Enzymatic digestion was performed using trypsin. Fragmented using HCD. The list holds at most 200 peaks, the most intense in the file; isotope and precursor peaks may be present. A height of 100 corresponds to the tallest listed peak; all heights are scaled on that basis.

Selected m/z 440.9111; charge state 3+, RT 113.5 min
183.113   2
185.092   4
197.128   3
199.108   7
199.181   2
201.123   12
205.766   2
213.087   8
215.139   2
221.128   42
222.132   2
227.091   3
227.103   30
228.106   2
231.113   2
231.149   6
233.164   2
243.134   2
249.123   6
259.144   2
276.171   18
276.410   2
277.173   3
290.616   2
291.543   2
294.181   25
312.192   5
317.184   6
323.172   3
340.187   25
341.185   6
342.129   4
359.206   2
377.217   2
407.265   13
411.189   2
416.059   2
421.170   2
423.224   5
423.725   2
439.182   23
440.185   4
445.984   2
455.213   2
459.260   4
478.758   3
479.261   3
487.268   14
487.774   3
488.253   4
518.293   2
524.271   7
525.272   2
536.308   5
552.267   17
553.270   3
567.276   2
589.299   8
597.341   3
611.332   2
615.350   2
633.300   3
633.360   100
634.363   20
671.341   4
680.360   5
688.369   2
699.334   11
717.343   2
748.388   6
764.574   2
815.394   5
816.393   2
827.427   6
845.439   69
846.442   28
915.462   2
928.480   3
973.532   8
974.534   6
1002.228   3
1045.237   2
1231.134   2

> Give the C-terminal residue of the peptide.
Lysine (K)

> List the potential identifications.
VTFKPDPEIFK - 0.99

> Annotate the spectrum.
[(183.113, "b2-H2O"), (185.092, "int PD-CO"), (199.108, "int PE-CO"), (201.123, "b2"), (213.087, "int PD"), (215.139, "int EI-CO"), (221.128, "int TF-CO"), (222.132, "int TF-CO M+1"), (227.103, "int PE"), (228.106, "int PE M+1"), (231.113, "int TF-H2O"), (243.134, "int EI"), (249.123, "int TF"), (276.171, "y2-H2O"), (277.173, "y2-H2O M+1"), (294.181, "y2"), (317.184, "y5^2+"), (340.187, "int PEI"), (342.129, "int DPE"), (359.206, "int TFK-H2O"), (377.217, "int TFK"), (407.265, "y3"), (423.224, "y7^2+"), (423.725, "y7^2+ M+1"), (439.182, "int PDPE"), (440.185, "int PDPE M+1"), (455.213, "int DPEI"), (459.260, "b4-NH3"), (478.758, "y8-NH3^2+"), (479.261, "y8-NH3^2+ M+1"), (487.268, "y8^2+"), (487.774, "y8^2+ M+1"), (488.253, "int FKPD"), (518.293, "y4-H2O"), (536.308, "y4"), (552.267, "int PDPEI"), (553.270, "int PDPEI M+1"), (611.332, "y10^2+"), (615.350, "y5-H2O"), (633.360, "y5"), (634.363, "y5 M+1"), (671.341, "b6-NH3"), (688.369, "b6"), (699.334, "int PDPEIF"), (748.388, "y6"), (827.427, "y7-H2O"), (845.439, "y7"), (846.442, "y7 M+1"), (973.532, "y8"), (974.534, "y8 M+1")]